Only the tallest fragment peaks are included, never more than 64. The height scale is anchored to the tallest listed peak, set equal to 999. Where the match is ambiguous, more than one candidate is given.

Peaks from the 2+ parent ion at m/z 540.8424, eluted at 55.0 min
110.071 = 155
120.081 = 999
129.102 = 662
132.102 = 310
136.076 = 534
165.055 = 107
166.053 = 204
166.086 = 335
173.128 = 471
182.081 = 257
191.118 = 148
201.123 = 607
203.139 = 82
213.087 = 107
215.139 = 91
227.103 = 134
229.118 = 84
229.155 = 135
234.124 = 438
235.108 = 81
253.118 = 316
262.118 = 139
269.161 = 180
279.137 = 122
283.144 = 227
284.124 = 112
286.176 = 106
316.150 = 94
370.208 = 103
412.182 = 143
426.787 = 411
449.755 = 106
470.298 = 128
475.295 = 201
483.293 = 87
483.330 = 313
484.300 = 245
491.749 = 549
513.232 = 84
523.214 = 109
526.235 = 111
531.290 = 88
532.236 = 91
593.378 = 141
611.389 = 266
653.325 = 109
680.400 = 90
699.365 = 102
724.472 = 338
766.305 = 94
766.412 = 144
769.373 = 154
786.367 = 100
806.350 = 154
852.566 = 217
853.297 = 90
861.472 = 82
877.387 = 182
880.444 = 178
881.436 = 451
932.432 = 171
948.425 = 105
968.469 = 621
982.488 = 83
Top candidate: DIKLKLTHL
Certainty: almost certain
Molecular formula: C50H89N13O13
Calculated monoisotopic mass: 1079.6703 Da
Bonds covered: 8 of 8
From protein: RB1-inducible coiled-coil protein 1 (RB1CC1, Q8TDY2)
Taxon: Homo sapiens
Precursor neutral mass: 1079.670 Da
Residues the ladder does not order: none
Ion assignments: {"a2": 201.123, "y7^2+": 426.787, "y6": 724.472, "y8^2+": 483.330, "y1": 132.102, "y5": 611.389, "y7": 852.566, "b8^2+": 475.295, "y2": 269.161, "imm. H": 110.071, "y5-H2O": 593.378, "b4": 470.298, "y3": 370.208, "y4": 483.293, "b2": 229.118}

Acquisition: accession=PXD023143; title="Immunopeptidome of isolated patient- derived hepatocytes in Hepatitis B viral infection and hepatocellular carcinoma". This one is from Homo sapiens. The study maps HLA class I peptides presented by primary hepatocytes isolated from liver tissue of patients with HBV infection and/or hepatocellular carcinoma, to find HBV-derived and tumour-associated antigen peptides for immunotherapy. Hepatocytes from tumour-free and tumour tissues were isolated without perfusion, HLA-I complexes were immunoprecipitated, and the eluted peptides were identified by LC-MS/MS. Sample details: extract: HLA-I bound peptides (immunoprecipitation). Digestion enzyme: none used. Data were collected with HCD fragmentation on Orbitrap Fusion Lumos.